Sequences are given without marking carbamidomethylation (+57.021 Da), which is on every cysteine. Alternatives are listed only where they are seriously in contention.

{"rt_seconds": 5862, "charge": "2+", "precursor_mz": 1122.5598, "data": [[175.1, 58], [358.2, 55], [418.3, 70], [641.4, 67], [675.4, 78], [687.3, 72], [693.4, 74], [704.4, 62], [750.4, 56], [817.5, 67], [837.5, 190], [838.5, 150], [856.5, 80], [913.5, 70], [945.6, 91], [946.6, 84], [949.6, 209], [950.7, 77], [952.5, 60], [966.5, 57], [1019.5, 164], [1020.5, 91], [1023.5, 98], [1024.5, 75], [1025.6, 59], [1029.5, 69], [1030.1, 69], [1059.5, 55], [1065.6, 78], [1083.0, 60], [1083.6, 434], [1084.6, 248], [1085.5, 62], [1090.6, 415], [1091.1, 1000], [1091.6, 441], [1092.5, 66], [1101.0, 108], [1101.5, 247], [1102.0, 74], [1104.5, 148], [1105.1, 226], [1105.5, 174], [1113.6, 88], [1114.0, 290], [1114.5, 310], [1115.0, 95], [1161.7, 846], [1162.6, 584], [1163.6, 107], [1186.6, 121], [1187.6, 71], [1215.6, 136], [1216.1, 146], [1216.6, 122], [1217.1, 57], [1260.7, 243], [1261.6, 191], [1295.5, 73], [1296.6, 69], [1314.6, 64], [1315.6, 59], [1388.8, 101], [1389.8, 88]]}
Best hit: SVM(ox)TEEYKVPDGMVGFIIGR - 0.90
Elemental formula: C99H158N24O31S2; Theoretical neutral mass: 2243.0966 Da; Precursor mass error: +3.8 ppm; Matched intensity: 40%; Backbone bonds with an ion: 7 of 19; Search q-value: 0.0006; Observed mass: 2243.105 Da; Order not fixed by the main ion series: S1-V2, M3-E6, P10-D11, G12-G19
Interpreted peaks:
175.1: y1
675.4: b6-H2O
693.4: b6
856.5: b7
949.6: y9
950.7: y9 M+1
966.5: b8-H2O
1029.5: y18++
1065.6: b9-H2O
1083.6: b9
1084.6: b9 M+1
1113.6: p-H2O++
1114.5: p-NH3++
1161.7: y11
1162.6: y11 M+1
1260.7: y12
1261.6: y12 M+1
1295.5: b11
1296.6: b11 M+1
1388.8: y13
1389.8: y13 M+1

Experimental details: Source species: Homo sapiens. Digest: trypsin. Fragmentation: HCD; instrument: Orbitrap Fusion Lumos. Low-resolution MS/MS; allow 0.5 m/z on fragment masses.